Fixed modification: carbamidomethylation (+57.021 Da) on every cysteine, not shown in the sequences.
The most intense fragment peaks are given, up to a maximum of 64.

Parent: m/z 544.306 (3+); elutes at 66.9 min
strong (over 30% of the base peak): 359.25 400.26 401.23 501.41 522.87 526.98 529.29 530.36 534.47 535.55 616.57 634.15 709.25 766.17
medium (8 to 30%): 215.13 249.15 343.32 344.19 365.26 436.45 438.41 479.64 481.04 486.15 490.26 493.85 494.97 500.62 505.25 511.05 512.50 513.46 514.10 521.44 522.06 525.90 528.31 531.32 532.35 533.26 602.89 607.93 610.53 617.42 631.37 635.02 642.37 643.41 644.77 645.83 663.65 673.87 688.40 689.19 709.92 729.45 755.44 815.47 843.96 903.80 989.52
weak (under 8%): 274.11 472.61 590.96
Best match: VDADKLLFSLEGPAR
Assignment confidence: confident, 99%
Modified residues: none | Formula: C73H119N19O23 | Calculated mass: 1629.8726 Da | Intensity explained: 34% | Bonds covered: 7 of 14 | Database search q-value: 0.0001 | Neutral mass: 1629.896 Da | Order taken from the database: D4-L7, S9-E11, P13-R15
Fragment annotation: y3 (343.32), y4 (400.26), y7 (729.45), y7^2 (365.26), y12^2 (673.87), y13^2 (709.25), y13^3 (472.61), y14^2 (766.17), b2 (215.13), b7 (755.44), b11^2 (616.57), b12^2 (644.77), y5 or b5 (529.29), y6 or b6 (642.37), y9 or b9 (989.52)

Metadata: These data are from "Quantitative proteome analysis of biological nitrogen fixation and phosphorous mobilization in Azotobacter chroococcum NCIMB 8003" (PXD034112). Sample details: organism: Azotobacter chroococcum; strain: NCIMB 8003; material: cells. Digestion was done with trypsin. Instrument and fragmentation method: Orbitrap Fusion, CID. Low-resolution MS/MS; allow 0.5 m/z on fragment masses.